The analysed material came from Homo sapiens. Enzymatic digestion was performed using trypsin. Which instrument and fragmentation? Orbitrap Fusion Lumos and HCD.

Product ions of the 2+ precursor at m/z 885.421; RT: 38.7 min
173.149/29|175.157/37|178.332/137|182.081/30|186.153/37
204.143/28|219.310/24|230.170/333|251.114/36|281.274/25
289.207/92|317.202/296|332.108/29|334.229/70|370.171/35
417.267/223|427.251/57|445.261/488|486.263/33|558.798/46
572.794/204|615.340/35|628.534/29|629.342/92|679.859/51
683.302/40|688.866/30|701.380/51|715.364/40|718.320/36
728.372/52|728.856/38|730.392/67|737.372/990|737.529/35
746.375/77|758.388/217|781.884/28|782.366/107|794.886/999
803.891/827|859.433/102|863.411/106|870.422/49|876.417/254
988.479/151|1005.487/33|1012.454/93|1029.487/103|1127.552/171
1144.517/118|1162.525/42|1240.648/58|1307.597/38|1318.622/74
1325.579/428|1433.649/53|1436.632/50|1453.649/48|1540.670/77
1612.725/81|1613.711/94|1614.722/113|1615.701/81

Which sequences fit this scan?
[+229.1629]-SQPSETERLTDDY
Match confidence: 99%

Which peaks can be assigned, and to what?
y1: 182.081
intact tag: 230.170
a1: 289.207
b1: 317.202
TDD internal: 332.108
a2: 417.267
b2-H2O: 427.251
b2: 445.261
RLTD internal: 486.263
b8++: 572.794
b4: 629.342
b10++: 679.859
y12-H2O++: 718.320
b11-H2O++: 728.372
b11-NH3++: 728.856
a5: 730.392
b11++: 737.372
b5: 758.388
y6: 782.366
b12++: 794.886
b6: 859.433
parent-H2O++: 876.417
b7: 988.479
y8: 1012.454
b8-NH3: 1127.552
y11: 1325.579
y12: 1453.649

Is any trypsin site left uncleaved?
1 missed, following R8.

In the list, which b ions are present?
b1, b2, b4, b5, b6, b7, b8, b10, b11 and b12.